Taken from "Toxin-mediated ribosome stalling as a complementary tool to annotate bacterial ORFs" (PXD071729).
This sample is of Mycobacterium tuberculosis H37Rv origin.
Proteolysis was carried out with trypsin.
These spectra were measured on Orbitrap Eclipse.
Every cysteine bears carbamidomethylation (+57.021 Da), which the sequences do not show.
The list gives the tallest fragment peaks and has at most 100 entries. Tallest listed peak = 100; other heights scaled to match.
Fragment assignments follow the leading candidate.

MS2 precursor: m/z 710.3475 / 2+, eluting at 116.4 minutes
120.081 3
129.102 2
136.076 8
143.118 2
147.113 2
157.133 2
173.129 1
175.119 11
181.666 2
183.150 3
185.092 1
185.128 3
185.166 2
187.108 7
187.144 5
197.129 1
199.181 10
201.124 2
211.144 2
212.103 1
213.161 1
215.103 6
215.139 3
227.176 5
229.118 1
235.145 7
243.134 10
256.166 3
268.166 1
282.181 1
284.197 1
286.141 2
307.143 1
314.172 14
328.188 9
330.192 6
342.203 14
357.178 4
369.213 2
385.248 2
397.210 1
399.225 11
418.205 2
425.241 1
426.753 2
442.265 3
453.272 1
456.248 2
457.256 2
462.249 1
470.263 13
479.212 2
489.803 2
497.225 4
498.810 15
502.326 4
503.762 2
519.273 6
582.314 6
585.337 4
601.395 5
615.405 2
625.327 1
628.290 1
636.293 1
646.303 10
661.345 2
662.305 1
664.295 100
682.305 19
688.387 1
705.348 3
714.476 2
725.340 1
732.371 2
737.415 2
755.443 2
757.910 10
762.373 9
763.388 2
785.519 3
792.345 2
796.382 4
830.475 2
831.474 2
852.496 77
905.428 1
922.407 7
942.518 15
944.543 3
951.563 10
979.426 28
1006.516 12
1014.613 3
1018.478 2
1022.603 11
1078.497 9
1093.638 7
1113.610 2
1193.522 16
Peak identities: 175.119 -> y1+; 462.249 -> y4+; 519.273 -> y5+; 705.348 -> y6+; 762.373 -> y7+; 922.407 -> y8+; 979.426 -> y9+; 1078.497 -> y10+; 1193.522 -> y11+; 227.176 -> b2+; 342.203 -> b3+; 199.181 -> a2+
Sequence: LLDVGCGWGGMVR
Conf.: confident, 99%
Modified residues: only the fixed ones; Monoisotopic mass: 1418.6799 Da; Precursor error: +0.4 ppm; Share of listed intensity explained: 18%; Precursor neutral mass: 1418.680 Da
Looks chimeric with: DVLAAVPGLPVVDR, charge 2, m/z 710.91; its peaks: 215.103 -> b2+; 328.188 -> b3+; 399.225 -> b4+; 470.263 -> b5+; 585.337 -> y5+; 755.443 -> y7+; 852.496 -> y8+; 951.563 -> y9+; 1022.603 -> y10+; 1093.638 -> y11+